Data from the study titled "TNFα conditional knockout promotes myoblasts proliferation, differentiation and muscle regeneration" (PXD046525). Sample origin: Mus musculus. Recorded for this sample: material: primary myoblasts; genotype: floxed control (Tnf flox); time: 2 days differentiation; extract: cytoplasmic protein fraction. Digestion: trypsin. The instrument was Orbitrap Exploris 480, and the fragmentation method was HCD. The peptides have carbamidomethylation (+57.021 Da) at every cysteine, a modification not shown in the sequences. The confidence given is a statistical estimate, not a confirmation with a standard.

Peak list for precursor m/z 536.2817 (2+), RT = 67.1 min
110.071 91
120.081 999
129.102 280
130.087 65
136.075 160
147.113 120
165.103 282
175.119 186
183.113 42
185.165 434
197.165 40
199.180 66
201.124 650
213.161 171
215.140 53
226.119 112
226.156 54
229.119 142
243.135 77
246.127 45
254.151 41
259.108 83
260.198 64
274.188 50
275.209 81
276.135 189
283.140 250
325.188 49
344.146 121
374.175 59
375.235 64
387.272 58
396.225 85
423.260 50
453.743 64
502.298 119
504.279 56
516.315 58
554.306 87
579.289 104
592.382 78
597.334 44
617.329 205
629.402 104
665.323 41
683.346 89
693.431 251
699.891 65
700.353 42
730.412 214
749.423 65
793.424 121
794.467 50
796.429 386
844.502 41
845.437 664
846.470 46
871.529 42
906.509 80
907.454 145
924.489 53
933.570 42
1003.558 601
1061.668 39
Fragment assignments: {"120.081": "imm(F)", "129.102": "y1-H2O", "130.087": "y1-NH3", "136.075": "imm(Y)", "147.113": "y1", "259.108": "b2-NH3", "260.198": "y2", "276.135": "b2", "374.175": "int. LEM", "423.260": "y3", "453.743": "y7-H2O++", "554.306": "y4", "683.346": "y5", "796.429": "y6", "924.489": "y7"}
Interpretation: FQLEMYIK (confidence 99%)
Modified residues: none
Precursor mass error: +1.7 ppm
Matched intensity: 30%
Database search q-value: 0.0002
From protein: Golgi-specific brefeldin A-resistance guanine nucleotide exchange factor 1 (Gbf1, Q6DFZ1)
Location: 493-500
Precursor neutral mass: 1070.549 Da
Order not shown by the fragments: none
Apparently also in the isolation window: DLDLDDIVR (2+, m/z 537.28): y1 175.119, b2 229.119, y2 274.188, b3 344.146, y3 387.272, y4 502.298, y5 617.329, y6 730.412, y7 845.437